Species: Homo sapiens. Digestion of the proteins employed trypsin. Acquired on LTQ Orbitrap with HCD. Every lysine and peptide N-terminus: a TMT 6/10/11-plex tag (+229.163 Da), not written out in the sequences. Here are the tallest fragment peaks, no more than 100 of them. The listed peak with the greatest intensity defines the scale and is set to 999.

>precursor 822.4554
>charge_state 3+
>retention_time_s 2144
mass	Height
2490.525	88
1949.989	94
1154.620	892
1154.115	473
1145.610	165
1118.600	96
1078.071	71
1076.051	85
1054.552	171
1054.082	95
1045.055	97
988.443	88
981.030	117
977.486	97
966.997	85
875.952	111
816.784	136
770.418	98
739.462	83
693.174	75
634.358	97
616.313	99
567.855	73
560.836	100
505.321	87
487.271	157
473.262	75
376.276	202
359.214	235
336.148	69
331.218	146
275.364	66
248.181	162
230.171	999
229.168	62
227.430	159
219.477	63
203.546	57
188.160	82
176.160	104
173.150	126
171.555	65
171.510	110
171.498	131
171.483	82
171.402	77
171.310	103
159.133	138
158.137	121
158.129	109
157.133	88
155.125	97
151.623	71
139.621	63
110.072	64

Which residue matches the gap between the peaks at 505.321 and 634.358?
Here the gap is 129.037, a match for glutamate (E) with its residue mass of 129.043.

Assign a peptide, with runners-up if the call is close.
EQENEEKEKEEK (very strong, 99%)

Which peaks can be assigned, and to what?
230.171 (cleaved tag); 331.218 (a1); 359.214 (b1); 376.276 (y1); 487.271 (b2); 505.321 (y2); 560.836 (y5 2+); 616.313 (b3); 634.358 (y3); 739.462 (y6 2+); 816.784 (prec-NH3 3+); 981.030 (b10 2+); 988.443 (b6); 1054.082 (y11 2+)

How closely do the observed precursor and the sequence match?
Compared with the calculated m/z (822.4562), the error amounts to -1.0 ppm.

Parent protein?
Protein phosphatase 1 regulatory subunit 12A (PPP1R12A, O14974), residues 721 to 732.

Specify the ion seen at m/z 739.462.
m/z 739.462 is labelled y6 2+, which refers to the last 6 residues (KEKEEK), charge 2+.